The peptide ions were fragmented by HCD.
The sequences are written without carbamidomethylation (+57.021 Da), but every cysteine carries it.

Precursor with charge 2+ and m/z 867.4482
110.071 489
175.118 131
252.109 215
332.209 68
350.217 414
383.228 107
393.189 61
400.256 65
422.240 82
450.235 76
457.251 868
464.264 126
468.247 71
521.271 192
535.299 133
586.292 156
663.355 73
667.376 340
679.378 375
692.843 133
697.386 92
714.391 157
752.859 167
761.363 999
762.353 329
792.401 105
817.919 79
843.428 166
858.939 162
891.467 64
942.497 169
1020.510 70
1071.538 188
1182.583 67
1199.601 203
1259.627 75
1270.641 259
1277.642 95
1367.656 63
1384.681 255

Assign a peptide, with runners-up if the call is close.
VLHNAQEVEKEPGQR
Chance of being right: 0.99

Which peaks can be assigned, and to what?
{"110.07": "imm. H", "175.12": "y1", "252.11": "int(HN)", "332.21": "b3-H2O", "350.22": "b3", "457.25": "y4", "464.26": "b4", "535.30": "b5", "586.29": "y5", "663.36": "b6", "692.84": "y12++", "714.39": "y6", "752.86": "y13-NH3++", "761.36": "y13++", "792.40": "b7", "817.92": "y14++", "843.43": "y7", "858.94": "p-NH3++", "891.47": "b8", "942.50": "y8", "1020.51": "b9", "1071.54": "y9", "1182.58": "y10-NH3", "1199.60": "y10", "1259.63": "b11-H2O", "1270.64": "y11", "1277.64": "b11", "1367.66": "y12-NH3", "1384.68": "y12"}